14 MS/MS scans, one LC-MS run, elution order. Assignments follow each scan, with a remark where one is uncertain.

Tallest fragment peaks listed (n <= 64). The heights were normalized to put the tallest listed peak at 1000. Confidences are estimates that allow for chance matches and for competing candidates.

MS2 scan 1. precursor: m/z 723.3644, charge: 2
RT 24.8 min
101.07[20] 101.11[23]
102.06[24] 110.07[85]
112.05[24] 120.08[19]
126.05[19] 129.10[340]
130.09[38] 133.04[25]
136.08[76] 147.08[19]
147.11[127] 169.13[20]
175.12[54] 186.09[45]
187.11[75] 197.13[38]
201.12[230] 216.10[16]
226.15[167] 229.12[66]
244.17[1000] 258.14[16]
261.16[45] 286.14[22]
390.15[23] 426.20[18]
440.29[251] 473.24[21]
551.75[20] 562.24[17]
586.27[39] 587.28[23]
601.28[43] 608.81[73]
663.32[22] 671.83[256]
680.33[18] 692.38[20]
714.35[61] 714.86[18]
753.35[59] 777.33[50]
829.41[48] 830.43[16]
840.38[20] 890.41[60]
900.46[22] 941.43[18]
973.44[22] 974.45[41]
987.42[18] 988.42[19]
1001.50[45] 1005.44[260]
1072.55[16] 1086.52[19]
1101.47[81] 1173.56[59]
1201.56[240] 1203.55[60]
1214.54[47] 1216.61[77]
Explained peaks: 147.11 -> y_1; 244.17 -> y_2; 440.29 -> y_4; 692.38 -> y_6; 900.46 -> y_8; 1001.50 -> y_9; 1072.55 -> y_10; 1216.61 -> y_12; 608.81 -> y_12(2+); 229.12 -> b_2; 286.14 -> b_3; 753.35 -> b_8; 890.41 -> b_9; 1005.44 -> b_10; 551.75 -> b_11(2+); 1201.56 -> b_12; 601.28 -> b_12(2+); 129.10 -> y_1-H2O; 130.09 -> y_1-NH3; 226.15 -> y_2-H2O; 426.20 -> b_5-H2O; 987.42 -> b_10-H2O; 201.12 -> a_2; 258.14 -> a_3; 1173.56 -> a_12; 714.35 -> parent-NH3(2+); 169.13 -> internal-PV-CO; 197.13 -> internal-PV; 216.10 -> internal-GSA; 390.15 -> internal-HHD; 101.11 -> immonium K; 110.07 -> immonium H; 988.42 -> b_10-H2O 13C
Rank 1: DIGSATAHHDPVPK as its M+1 isotope
P(correct): 99%
Competing matches: none
Calculated mass: 1443.7106 Da
Protein match: Vesicle-fusing ATPase (GL50803_00112681, A0A644F1R1)
Organism: Giardia intestinalis

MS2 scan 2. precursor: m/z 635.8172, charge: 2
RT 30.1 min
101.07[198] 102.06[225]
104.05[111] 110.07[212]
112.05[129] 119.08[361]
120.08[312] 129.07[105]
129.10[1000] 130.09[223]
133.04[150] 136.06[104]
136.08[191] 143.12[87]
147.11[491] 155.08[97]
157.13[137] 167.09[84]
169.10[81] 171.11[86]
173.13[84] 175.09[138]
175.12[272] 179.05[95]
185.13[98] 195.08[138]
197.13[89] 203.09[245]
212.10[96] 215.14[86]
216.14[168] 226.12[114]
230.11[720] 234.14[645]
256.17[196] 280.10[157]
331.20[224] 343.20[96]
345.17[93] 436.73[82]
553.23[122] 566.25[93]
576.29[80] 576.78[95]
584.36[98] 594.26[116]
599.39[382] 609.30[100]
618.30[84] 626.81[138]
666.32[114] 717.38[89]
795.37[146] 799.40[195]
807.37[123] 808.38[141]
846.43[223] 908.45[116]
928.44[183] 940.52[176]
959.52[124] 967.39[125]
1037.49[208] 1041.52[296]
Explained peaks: 147.11 -> y_1; 234.14 -> y_2; 799.40 -> y_6; 928.44 -> y_7; 1041.52 -> y_8; 230.11 -> b_2; 343.20 -> b_3; 666.32 -> b_5; 795.37 -> b_6; 908.45 -> b_7; 1037.49 -> b_8; 129.10 -> y_1-H2O; 130.09 -> y_1-NH3; 216.14 -> y_2-H2O; 345.17 -> y_3-H2O; 576.29 -> y_9-H2O(2+); 576.78 -> y_9-NH3(2+); 212.10 -> b_2-H2O; 626.81 -> parent-H2O(2+); 566.25 -> internal-LEH[Carbamidomethyl]E; 101.07 -> immonium Q; 102.06 -> immonium E; 110.07 -> immonium H
Rank 1: TQLEH[Carbamidomethyl]ELESK
P(correct): 60%
Competing matches: TQLEHE[Carbamidomethyl]LESK, probability 15%
The doubt is over which residue is modified.

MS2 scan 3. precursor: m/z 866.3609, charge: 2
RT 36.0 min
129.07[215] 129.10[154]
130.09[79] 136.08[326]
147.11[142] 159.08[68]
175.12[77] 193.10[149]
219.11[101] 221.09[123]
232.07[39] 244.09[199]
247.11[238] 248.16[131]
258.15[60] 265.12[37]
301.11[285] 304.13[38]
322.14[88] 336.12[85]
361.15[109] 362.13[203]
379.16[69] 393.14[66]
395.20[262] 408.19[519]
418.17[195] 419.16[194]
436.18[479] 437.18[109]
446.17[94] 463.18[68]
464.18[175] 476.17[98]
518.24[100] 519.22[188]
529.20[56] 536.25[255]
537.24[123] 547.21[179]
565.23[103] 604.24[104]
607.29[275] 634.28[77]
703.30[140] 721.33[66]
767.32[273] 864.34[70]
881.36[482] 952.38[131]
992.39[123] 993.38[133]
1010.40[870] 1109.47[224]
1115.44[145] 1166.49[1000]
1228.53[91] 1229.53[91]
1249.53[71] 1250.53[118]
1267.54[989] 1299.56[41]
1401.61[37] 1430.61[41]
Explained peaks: 147.11 -> y_1; 248.16 -> y_2; 408.19 -> y_3; 536.25 -> y_4; 607.29 -> y_5; 767.32 -> y_6; 881.36 -> y_7; 1010.40 -> y_8; 1109.47 -> y_9; 1166.49 -> y_10; 1267.54 -> y_11; 634.28 -> y_11(2+); 1430.61 -> y_12; 129.07 -> b_2; 244.09 -> b_3; 301.11 -> b_4; 464.18 -> b_5; 565.23 -> b_6; 129.10 -> y_1-H2O; 130.09 -> y_1-NH3; 518.24 -> y_4-H2O; 519.22 -> y_4-NH3; 864.34 -> y_7-NH3; 992.39 -> y_8-H2O; 993.38 -> y_8-NH3; 1249.53 -> y_11-H2O; 446.17 -> b_5-H2O; 547.21 -> b_6-H2O; 604.24 -> b_7-H2O; 703.30 -> b_8-H2O; 436.18 -> a_5; 159.08 -> internal-TG; 193.10 -> internal-GY-CO; 221.09 -> internal-GY; 232.07 -> internal-C[Carbamidomethyl]A; 247.11 -> internal-YT-H2O; 258.15 -> internal-TGV; 265.12 -> internal-YT; 304.13 -> internal-GYT-H2O; 322.14 -> internal-GYT; 336.12 -> internal-DGY; 379.16 -> internal-GYTG; 136.08 -> immonium Y; 1250.53 -> y_11-H2O 13C
Rank 1: GADGYTGVENC[Carbamidomethyl]AQC[Carbamidomethyl]TK as its M+1 isotope
P(correct): 99%
Competing matches: none
Calculated mass: 1729.7036 Da
Protein match: VSP (GL50803_00116477, A8BSC1)
Organism: Giardia intestinalis

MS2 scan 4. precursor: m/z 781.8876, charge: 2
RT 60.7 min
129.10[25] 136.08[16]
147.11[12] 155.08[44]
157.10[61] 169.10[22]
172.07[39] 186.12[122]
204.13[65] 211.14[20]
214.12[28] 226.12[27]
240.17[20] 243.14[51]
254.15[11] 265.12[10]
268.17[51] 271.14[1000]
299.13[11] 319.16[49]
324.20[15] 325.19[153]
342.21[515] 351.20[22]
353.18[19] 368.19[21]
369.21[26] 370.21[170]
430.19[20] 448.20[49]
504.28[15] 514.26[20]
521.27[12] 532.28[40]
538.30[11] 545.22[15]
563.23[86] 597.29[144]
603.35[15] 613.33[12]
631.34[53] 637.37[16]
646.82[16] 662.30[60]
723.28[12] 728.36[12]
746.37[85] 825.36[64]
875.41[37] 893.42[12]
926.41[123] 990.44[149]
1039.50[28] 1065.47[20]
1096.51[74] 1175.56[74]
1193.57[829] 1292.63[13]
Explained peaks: 147.11 -> y_1; 204.13 -> y_2; 319.16 -> y_3; 448.20 -> y_4; 563.23 -> y_5; 662.30 -> y_6; 825.36 -> y_7; 926.41 -> y_8; 1039.50 -> y_9; 1096.51 -> y_10; 1193.57 -> y_11; 597.29 -> y_11(2+); 1292.63 -> y_12; 646.82 -> y_12(2+); 157.10 -> b_2; 271.14 -> b_3; 370.21 -> b_4; 637.37 -> b_7; 186.12 -> y_2-H2O; 430.19 -> y_4-H2O; 545.22 -> y_5-H2O; 1175.56 -> y_11-H2O; 353.18 -> b_4-NH3; 129.10 -> a_2; 243.14 -> a_3; 342.21 -> a_4; 155.08 -> internal-PG; 172.07 -> internal-GN; 214.12 -> internal-NV; 254.15 -> internal-VPG; 265.12 -> internal-TY; 268.17 -> internal-PGI; 368.19 -> internal-GNVP; 369.21 -> internal-PGIT; 532.28 -> internal-PGITY; 631.34 -> internal-PGITYV; 136.08 -> immonium Y
Rank 1: VGNVPGITYVDEN[Deamidated]GK
P(correct): 99%
Competing matches: none
Calculated mass: 1561.7624 Da
Protein match: Ribosomal protein S10B (GL50803_0010919, A8BRX3)
Organism: Giardia intestinalis

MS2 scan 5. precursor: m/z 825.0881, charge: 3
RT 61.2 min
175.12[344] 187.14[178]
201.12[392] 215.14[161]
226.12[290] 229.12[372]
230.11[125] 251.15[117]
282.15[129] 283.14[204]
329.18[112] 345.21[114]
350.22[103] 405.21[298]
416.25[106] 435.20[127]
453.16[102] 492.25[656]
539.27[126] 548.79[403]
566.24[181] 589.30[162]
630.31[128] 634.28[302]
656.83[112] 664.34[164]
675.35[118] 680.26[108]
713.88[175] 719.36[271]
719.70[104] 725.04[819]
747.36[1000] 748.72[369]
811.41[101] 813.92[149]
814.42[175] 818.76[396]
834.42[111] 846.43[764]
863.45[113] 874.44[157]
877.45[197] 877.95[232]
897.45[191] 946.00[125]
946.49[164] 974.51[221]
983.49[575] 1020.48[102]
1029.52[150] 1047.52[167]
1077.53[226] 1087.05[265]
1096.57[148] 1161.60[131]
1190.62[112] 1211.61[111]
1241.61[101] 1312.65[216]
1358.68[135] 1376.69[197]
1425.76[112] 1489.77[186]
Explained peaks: 175.12 -> y_1; 405.21 -> y_3; 634.28 -> y_5; 747.36 -> y_6; 846.43 -> y_7; 983.49 -> y_8; 492.25 -> y_8(2+); 1096.57 -> y_9; 548.79 -> y_9(2+); 1211.61 -> y_10; 1312.65 -> y_11; 656.83 -> y_11(2+); 1425.76 -> y_12; 877.45 -> y_16(2+); 946.00 -> y_17(2+); 974.51 -> y_18(2+); 1087.05 -> y_20(2+); 725.04 -> y_20(3+); 748.72 -> y_21(3+); 229.12 -> b_2; 719.36 -> b_7; 1047.52 -> b_11; 1376.69 -> b_14; 1489.77 -> b_15; 813.92 -> b_16(2+); 863.45 -> b_17(2+); 282.15 -> b_3-H2O; 1029.52 -> b_11-H2O; 1358.68 -> b_14-H2O; 201.12 -> a_2; 818.76 -> parent-H2O(3+); 187.14 -> internal-LT-CO; 215.14 -> internal-LT; 226.12 -> internal-PQ; 230.11 -> internal-GTA; 251.15 -> internal-IH; 283.14 -> internal-PQG; 329.18 -> internal-GTAV; 350.22 -> internal-IHV; 814.42 -> b_16(2+) 13C; 877.95 -> y_16(2+) 13C; 946.49 -> y_17(2+) 13C
Rank 1: EVAPQGHGTAVLTDIHVINDTER as its M+1 isotope
P(correct): 99%
Competing matches: none
Calculated mass: 2471.2405 Da
Protein match: Coiled-coil protein (GL50803_0015591, A0A644F565)
Organism: Giardia intestinalis

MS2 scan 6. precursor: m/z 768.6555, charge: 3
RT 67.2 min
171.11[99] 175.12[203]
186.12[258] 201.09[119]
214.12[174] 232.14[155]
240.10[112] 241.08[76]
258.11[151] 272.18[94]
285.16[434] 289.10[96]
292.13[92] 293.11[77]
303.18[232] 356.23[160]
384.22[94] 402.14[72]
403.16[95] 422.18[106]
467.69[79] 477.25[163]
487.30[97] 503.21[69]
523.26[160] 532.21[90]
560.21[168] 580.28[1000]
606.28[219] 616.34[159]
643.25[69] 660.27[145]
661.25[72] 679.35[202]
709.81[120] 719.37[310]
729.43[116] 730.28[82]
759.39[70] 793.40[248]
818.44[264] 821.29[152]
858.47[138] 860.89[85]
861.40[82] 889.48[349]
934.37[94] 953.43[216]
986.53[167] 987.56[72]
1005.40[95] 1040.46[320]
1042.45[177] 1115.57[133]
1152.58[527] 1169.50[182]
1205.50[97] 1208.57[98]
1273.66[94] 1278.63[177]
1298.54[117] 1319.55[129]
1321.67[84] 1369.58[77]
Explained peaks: 175.12 -> y_1; 232.14 -> y_2; 303.18 -> y_3; 523.26 -> y_5; 580.28 -> y_6; 679.35 -> y_7; 793.40 -> y_8; 953.43 -> y_9; 1040.46 -> y_10; 1169.50 -> y_11; 1298.54 -> y_12; 1369.58 -> y_13; 289.10 -> b_2; 560.21 -> b_5; 661.25 -> b_6; 821.29 -> b_7; 934.37 -> b_8; 1005.40 -> b_9; 643.25 -> b_6-H2O; 532.21 -> a_5; 214.12 -> internal-VGG
Rank 1: C[Carbamidomethyl]QDGVTC[Carbamidomethyl]LAEESC[Carbamidomethyl]NVGGYAGR as its M+1 isotope
P(correct): 99%
Competing matches: none
Calculated mass: 2301.9413 Da
Protein match: Uncharacterized protein (GL50803_0013922, A8BRW1)
Organism: Giardia intestinalis

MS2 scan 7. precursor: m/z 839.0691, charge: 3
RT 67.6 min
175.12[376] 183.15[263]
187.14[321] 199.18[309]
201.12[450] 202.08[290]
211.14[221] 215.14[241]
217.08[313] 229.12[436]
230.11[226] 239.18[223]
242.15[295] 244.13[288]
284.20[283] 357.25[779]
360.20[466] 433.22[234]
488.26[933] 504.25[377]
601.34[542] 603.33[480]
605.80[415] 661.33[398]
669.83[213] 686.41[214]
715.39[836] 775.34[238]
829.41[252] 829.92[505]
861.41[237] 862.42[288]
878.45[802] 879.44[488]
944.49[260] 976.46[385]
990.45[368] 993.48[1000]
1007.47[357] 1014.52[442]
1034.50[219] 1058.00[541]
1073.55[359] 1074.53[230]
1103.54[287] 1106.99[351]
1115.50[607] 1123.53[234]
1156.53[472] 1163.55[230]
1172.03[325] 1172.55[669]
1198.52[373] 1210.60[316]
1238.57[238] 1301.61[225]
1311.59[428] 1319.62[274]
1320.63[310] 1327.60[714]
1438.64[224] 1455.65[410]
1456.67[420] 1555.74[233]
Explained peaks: 175.12 -> y_1; 360.20 -> y_3; 488.26 -> y_4; 601.34 -> y_5; 715.39 -> y_6; 878.45 -> y_7; 993.48 -> y_8; 1156.53 -> y_9; 1327.60 -> y_11; 1455.65 -> y_12; 1007.47 -> y_17(2+); 1058.00 -> y_18(2+); 1115.50 -> y_19(2+); 1172.03 -> y_20(2+); 284.20 -> b_3; 861.41 -> y_7-NH3; 976.46 -> y_8-NH3; 1438.64 -> y_12-NH3; 1106.99 -> y_19-NH3(2+); 1163.55 -> y_20-NH3(2+); 201.12 -> internal-LD-CO; 217.08 -> internal-DT; 229.12 -> internal-LD; 242.15 -> internal-IQ; 244.13 -> internal-DK; 862.42 -> y_7-NH3 13C
Rank 1: GILDTSEDKVQGNYDYNIQNAR as its M+2 isotope
P(correct): 99%
Competing matches: none
Calculated mass: 2512.1830 Da
Protein match: Myotubularin-like protein (GL50803_0013875, A8BR06)
Organism: Giardia intestinalis

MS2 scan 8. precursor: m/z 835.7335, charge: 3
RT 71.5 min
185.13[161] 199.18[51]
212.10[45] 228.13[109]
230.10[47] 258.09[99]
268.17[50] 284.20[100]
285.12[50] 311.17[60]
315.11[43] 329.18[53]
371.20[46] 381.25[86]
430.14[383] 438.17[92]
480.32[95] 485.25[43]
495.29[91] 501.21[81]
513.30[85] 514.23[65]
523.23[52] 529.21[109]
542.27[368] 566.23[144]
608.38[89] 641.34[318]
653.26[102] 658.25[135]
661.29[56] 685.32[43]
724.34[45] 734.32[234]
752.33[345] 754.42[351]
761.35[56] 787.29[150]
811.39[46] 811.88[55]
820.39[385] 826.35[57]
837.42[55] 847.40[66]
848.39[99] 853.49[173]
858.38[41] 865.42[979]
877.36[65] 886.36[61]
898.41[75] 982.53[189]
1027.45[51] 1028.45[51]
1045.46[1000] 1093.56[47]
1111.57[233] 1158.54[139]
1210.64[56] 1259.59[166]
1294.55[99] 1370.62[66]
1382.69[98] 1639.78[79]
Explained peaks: 371.20 -> y_3; 485.25 -> y_4; 542.27 -> y_5; 641.34 -> y_6; 754.42 -> y_7; 853.49 -> y_8; 982.53 -> y_9; 1111.57 -> y_10; 1210.64 -> y_11; 1382.69 -> y_13; 1639.78 -> y_15; 820.39 -> y_15(2+); 438.17 -> b_4; 566.23 -> b_5; 653.26 -> b_6; 752.33 -> b_7; 865.42 -> b_8; 1294.55 -> b_12; 826.35 -> b_15(2+); 1093.56 -> y_10-H2O; 811.39 -> y_15-H2O(2+); 811.88 -> y_15-NH3(2+); 734.32 -> b_7-H2O; 847.40 -> b_8-H2O; 848.39 -> b_8-NH3; 724.34 -> a_7; 837.42 -> a_8; 230.10 -> internal-PC[Carbamidomethyl]-CO; 258.09 -> internal-PC[Carbamidomethyl]; 315.11 -> internal-PC[Carbamidomethyl]G; 430.14 -> internal-PC[Carbamidomethyl]GD; 529.21 -> internal-PC[Carbamidomethyl]GDV; 658.25 -> internal-PC[Carbamidomethyl]GDVE
Rank 1: DNAHQSVIPC[Carbamidomethyl]GDVEEVLVGNSHK as its M+1 isotope
P(correct): 99%
Competing matches: none
Calculated mass: 2503.1762 Da

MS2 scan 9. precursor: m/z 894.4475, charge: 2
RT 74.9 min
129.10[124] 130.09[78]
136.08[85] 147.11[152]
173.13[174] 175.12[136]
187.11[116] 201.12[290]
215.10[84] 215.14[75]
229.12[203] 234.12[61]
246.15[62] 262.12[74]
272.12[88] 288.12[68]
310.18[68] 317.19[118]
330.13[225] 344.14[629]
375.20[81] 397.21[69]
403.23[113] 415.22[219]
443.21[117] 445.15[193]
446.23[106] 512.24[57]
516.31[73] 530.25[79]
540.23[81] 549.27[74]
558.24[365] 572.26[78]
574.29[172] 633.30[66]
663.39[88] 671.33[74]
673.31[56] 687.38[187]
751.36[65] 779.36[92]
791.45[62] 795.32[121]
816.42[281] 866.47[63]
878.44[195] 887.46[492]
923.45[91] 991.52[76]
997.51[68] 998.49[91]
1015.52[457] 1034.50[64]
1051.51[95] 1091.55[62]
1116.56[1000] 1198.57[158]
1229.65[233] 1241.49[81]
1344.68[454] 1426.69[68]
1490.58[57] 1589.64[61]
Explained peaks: 175.12 -> y_1; 246.15 -> y_2; 317.19 -> y_3; 446.23 -> y_4; 574.29 -> y_5; 687.38 -> y_6; 816.42 -> y_7; 887.46 -> y_8; 1015.52 -> y_9; 1116.56 -> y_10; 1229.65 -> y_11; 1344.68 -> y_12; 229.12 -> b_2; 344.14 -> b_3; 443.21 -> b_4; 558.24 -> b_5; 671.33 -> b_6; 997.51 -> y_9-H2O; 998.49 -> y_9-NH3; 540.23 -> b_5-H2O; 201.12 -> a_2; 415.22 -> a_4; 530.25 -> a_5; 187.11 -> internal-DV-CO; 215.10 -> internal-DV; 215.14 -> internal-IT; 272.12 -> internal-EAA; 330.13 -> internal-DDV; 445.15 -> internal-DDVD
Rank 1: LDDVDITQAEIQEAAR as its M+1 isotope
P(correct): 99%
Competing matches: none
Calculated mass: 1785.8745 Da
Protein match: Leucine rich repeat protein (GL50803_0016891, A8BG80)
Organism: Giardia intestinalis

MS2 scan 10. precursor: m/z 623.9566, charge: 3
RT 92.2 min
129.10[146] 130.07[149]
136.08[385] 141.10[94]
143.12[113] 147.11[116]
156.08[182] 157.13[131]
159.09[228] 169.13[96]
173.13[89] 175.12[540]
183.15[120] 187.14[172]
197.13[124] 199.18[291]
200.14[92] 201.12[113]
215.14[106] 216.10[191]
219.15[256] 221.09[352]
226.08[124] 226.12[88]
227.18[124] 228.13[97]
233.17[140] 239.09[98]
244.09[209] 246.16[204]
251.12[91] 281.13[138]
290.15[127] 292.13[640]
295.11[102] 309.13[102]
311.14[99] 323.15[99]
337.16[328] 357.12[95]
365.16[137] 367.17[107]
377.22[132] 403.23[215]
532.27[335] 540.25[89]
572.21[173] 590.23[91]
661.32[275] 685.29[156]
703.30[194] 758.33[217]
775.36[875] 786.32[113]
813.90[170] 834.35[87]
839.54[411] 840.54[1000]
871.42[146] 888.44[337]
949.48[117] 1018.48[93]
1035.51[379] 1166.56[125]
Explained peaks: 175.12 -> y_1; 290.15 -> y_2; 403.23 -> y_3; 532.27 -> y_4; 661.32 -> y_5; 775.36 -> y_6; 888.44 -> y_7; 1035.51 -> y_8; 1166.56 -> y_9; 244.09 -> b_2; 590.23 -> b_5; 703.30 -> b_6; 834.35 -> b_7; 758.33 -> y_6-NH3; 871.42 -> y_7-NH3; 1018.48 -> y_8-NH3; 226.08 -> b_2-H2O; 357.12 -> b_3-H2O; 572.21 -> b_5-H2O; 685.29 -> b_6-H2O; 216.10 -> a_2
Rank 1: ENMSQIMFLNEELDR as its M+1 isotope
P(correct): 99%
Competing matches: none
Calculated mass: 1867.8444 Da
Protein match: Uncharacterized protein (GL50803_0017249, A8BAF5)
Organism: Giardia intestinalis

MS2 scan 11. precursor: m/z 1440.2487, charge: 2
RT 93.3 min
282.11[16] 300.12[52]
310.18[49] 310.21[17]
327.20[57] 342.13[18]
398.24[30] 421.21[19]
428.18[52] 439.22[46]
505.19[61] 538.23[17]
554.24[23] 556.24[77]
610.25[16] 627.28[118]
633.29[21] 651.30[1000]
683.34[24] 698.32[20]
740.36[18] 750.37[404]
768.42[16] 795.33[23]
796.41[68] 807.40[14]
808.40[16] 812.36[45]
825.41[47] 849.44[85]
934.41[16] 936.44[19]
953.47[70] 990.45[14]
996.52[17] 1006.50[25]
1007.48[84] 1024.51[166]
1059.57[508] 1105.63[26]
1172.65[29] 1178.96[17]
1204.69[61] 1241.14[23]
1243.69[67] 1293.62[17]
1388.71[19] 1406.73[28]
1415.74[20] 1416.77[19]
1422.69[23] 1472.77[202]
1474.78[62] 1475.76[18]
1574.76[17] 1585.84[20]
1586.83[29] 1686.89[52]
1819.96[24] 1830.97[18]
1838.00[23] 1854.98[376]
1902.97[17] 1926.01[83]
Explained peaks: 310.18 -> y_2; 439.22 -> y_3; 554.24 -> y_4; 651.30 -> y_5; 750.37 -> y_6; 849.44 -> y_7; 1059.57 -> y_9; 1172.65 -> y_10; 1243.69 -> y_11; 1415.74 -> y_13; 1472.77 -> y_14; 1585.84 -> y_15; 1686.89 -> y_16; 1854.98 -> y_18; 1926.01 -> y_19; 1241.14 -> y_24(2+); 327.20 -> b_3; 398.24 -> b_4; 825.41 -> b_8; 953.47 -> b_9; 1024.51 -> b_10; 1406.73 -> b_14; 421.21 -> y_3-H2O; 633.29 -> y_5-H2O; 807.40 -> b_8-H2O; 936.44 -> b_9-NH3; 1006.50 -> b_10-H2O; 1007.48 -> b_10-NH3; 1388.71 -> b_14-H2O; 282.11 -> internal-PSD-H2O; 300.12 -> internal-PSD; 310.21 -> internal-PLV; 342.13 -> internal-PDE; 428.18 -> internal-PSDQ; 505.19 -> internal-PDEY; 556.24 -> internal-PSDQQ; 627.28 -> internal-PSDQQA; 808.40 -> b_8-H2O 13C
Rank 1: LVNAPSDQQAPATIGGDALPLVVPDEYK as its M+1 isotope
P(correct): 99%
Competing matches: none
Calculated mass: 2877.4760 Da
Protein match: Uncharacterized protein (GL50803_0010167, A8B3P4)
Organism: Giardia intestinalis

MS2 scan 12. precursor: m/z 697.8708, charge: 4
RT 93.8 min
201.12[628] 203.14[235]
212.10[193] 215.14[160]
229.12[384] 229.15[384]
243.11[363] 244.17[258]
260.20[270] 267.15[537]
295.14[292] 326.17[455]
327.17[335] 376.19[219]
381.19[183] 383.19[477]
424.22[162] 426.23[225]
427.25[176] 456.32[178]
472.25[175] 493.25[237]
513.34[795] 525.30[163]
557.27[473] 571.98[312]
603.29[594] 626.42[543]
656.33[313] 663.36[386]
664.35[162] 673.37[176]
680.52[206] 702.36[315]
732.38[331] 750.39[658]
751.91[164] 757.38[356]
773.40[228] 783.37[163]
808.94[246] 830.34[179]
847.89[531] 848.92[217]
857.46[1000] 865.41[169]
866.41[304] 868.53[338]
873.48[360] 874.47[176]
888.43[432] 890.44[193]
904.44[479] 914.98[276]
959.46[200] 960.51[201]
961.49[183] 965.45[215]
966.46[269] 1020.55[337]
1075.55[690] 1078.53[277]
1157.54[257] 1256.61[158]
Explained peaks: 260.20 -> y_2; 456.32 -> y_4; 513.34 -> y_5; 626.42 -> y_6; 868.53 -> y_8; 751.91 -> y_13(2+); 808.94 -> y_14(2+); 857.46 -> y_15(2+); 914.98 -> y_16(2+); 493.25 -> b_5; 663.36 -> b_7; 750.39 -> b_8; 424.22 -> b_9(2+); 1075.55 -> b_11; 783.37 -> b_15(2+); 847.89 -> b_16(2+); 904.44 -> b_17(2+); 267.15 -> b_3-H2O; 732.38 -> b_8-H2O; 472.25 -> b_10-NH3(2+); 201.12 -> internal-IS; 212.10 -> internal-PN; 229.12 -> internal-LD; 243.11 -> internal-NQ; 326.17 -> internal-PLD
Rank 1: VGQAHGISPLDPNQEELLNQLGPVLK plus a sodium ion in place of a proton (+21.982 Da), site not determined
P(correct): 90%
Competing matches: none
Protein match: Ankyrin repeat protein 1 (GL50803_0014859, A8B5K6)
Organism: Giardia intestinalis

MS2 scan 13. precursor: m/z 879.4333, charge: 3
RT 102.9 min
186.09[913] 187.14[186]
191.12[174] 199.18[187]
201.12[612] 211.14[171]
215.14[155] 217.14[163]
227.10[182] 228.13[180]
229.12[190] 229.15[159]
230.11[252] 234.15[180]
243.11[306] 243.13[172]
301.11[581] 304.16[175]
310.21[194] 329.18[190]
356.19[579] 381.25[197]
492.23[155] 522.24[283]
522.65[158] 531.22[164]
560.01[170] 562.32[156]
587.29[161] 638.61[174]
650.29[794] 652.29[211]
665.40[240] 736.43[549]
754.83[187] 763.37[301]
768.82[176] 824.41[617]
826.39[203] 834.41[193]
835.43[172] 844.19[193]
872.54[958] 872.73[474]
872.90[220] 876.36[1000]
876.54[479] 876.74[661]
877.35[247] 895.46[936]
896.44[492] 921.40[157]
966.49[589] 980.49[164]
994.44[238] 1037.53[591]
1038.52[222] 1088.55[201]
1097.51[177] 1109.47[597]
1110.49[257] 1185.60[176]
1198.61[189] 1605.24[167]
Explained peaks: 234.15 -> y_2; 562.32 -> y_5; 824.41 -> y_7; 895.46 -> y_8; 966.49 -> y_9; 1037.53 -> y_10; 243.11 -> b_2; 356.19 -> b_3; 665.40 -> b_6; 736.43 -> b_7; 310.21 -> internal-IPV; 329.18 -> internal-NTL; 381.25 -> internal-PVIA
Rank 1: QNIPVIAPSSGDADSFAAAFDNTLSK
P(correct): 90%
Competing matches: none
Calculated mass: 2635.2766 Da
Protein match: Ankyrin repeat protein 1 (GL50803_0016532, A0A644FAC6)
Organism: Giardia intestinalis

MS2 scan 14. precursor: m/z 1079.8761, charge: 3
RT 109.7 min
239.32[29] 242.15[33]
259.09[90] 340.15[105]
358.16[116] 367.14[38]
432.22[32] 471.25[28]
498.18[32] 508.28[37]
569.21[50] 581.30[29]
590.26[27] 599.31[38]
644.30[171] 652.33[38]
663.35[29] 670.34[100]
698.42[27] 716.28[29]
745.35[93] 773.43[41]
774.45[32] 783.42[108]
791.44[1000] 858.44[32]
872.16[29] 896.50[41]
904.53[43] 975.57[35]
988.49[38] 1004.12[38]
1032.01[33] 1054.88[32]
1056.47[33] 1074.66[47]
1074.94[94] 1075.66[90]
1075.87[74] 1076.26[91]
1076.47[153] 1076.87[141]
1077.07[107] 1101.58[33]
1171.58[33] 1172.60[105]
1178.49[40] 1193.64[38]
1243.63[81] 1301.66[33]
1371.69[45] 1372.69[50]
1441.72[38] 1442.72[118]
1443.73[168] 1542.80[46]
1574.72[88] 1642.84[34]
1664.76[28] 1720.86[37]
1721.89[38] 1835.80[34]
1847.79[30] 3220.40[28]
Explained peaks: 791.44 -> y_7; 904.53 -> y_8; 975.57 -> y_9; 1193.64 -> y_11; 259.09 -> b_2; 358.16 -> b_3; 471.25 -> b_4; 599.31 -> b_5; 670.34 -> b_6; 783.42 -> b_7; 896.50 -> b_8; 1301.66 -> b_12; 508.28 -> y_4-H2O; 773.43 -> y_7-H2O; 340.15 -> b_3-H2O; 581.30 -> b_5-H2O; 652.33 -> b_6-H2O; 242.15 -> internal-LQ
Rank 1: EEVLQAIISNGFESPSDVQSMAIPPALEHK as its M+1 isotope
P(correct): 85%
Competing matches: none
Calculated mass: 3235.6071 Da
Protein match: ATP-dependent RNA helicase p47 (GL50803_0016376, A0A644F7Y3)
Organism: Giardia intestinalis

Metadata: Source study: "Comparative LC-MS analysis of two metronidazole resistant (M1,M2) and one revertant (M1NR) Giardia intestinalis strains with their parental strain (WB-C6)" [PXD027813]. The sample originates from Giardia lamblia ATCC 50803. The sample: material: trophozoite cells; medium: TYI-S-33; strain: WB-C6; genotype: parental, metronidazole sensitive. Digestion enzyme: trypsin. Fragmentation by HCD; spectra measured on Q Exactive Plus.